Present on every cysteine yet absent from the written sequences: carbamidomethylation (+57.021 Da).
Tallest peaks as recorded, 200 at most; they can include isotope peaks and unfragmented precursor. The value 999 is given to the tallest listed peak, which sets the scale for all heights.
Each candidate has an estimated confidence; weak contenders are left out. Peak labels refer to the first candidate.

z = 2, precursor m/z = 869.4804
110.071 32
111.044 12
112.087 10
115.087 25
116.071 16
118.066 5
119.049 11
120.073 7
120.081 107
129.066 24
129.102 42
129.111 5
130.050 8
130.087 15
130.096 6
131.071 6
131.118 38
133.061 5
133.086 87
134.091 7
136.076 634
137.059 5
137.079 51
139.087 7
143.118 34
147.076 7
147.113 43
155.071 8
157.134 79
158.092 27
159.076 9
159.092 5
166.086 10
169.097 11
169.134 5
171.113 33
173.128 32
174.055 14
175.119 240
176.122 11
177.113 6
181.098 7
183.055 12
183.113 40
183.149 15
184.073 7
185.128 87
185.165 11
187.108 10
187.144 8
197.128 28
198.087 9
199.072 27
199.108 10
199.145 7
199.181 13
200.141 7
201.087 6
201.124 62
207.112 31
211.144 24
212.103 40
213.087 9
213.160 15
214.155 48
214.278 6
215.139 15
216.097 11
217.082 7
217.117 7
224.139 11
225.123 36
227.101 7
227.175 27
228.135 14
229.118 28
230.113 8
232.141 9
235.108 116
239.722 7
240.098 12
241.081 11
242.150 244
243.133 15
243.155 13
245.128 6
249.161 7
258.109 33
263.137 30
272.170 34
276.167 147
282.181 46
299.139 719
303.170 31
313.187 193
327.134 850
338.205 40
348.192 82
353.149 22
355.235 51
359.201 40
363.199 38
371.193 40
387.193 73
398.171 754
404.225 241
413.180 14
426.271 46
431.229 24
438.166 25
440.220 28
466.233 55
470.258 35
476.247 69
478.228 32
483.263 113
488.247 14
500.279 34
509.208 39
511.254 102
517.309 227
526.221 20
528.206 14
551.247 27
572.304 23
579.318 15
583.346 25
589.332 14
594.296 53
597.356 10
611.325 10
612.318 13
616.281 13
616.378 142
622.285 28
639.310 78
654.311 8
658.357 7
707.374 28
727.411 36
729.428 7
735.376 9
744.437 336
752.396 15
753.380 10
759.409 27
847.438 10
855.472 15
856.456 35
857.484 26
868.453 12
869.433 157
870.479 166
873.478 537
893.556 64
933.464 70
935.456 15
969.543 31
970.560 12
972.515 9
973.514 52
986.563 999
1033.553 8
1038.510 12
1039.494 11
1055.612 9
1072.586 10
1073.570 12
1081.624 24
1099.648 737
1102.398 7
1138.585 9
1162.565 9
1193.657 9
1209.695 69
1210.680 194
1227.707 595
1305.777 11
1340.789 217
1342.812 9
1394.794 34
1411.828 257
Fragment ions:
175.119 y1
276.167 y2
404.225 y3
517.309 y4
616.378 y5
744.437 y6
873.478 y7
986.563 y8
1099.648 y9
1227.707 y10
1340.789 y11
1411.828 y12
327.134 b2
398.171 b3
511.254 b4
639.310 b5
752.396 b6
158.092 y1-NH3
500.279 y4-NH3
727.411 y6-NH3
855.472 y7-H2O
856.456 y7-NH3
969.543 y8-NH3
1209.695 y10-H2O
1210.680 y10-NH3
1394.794 y12-NH3
622.285 b5-NH3
735.376 b6-NH3
299.139 a2
483.263 a4
157.134 AL-CO internal
185.128 AL internal
185.165 VI-CO internal
199.181 IL-CO internal
200.141 QV-CO internal
207.112 YA-CO internal
212.103 QT-H2O internal
213.160 VI internal
214.155 LQ-CO internal
215.139 LE-CO internal
225.123 LE-H2O internal
227.175 IL internal
228.135 QV internal
230.113 QT internal
235.108 YA internal
240.098 EQ-H2O internal
242.150 LQ internal
243.133 LE internal
258.109 EQ internal
313.187 ALQ internal
348.192 YAL internal
355.235 LQI internal
371.193 LEQ internal
426.271 ALQI internal
470.258 LEQV internal
476.247 YALQ internal
112.087 imm. R-NH3
136.076 imm. Y
137.079 imm. Y 13C
176.122 y1 13C
243.155 LQ internal 13C
Peptide call: YYALQILEQVIQTR (99%)
Modified residues: none
Calculated mass: 1736.9461 Da
Intensity explained: 78%
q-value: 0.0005
Neutral mass: 1736.946 Da
Residues the ladder does not order: none

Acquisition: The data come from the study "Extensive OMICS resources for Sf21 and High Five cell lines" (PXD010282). Species in the dataset: Spodoptera frugiperda and Trichoplusia ni. Recorded for this sample: strain: Sf21; material: cells; extract: tryptic peptides, high pH reversed-phase prefractionated; method: MaxQuant Andromeda peak list, HCD FTMS. Proteins were cut into peptides with trypsin. Fragment m/z values are singly charged equivalents where a charge could be assigned, and as recorded otherwise.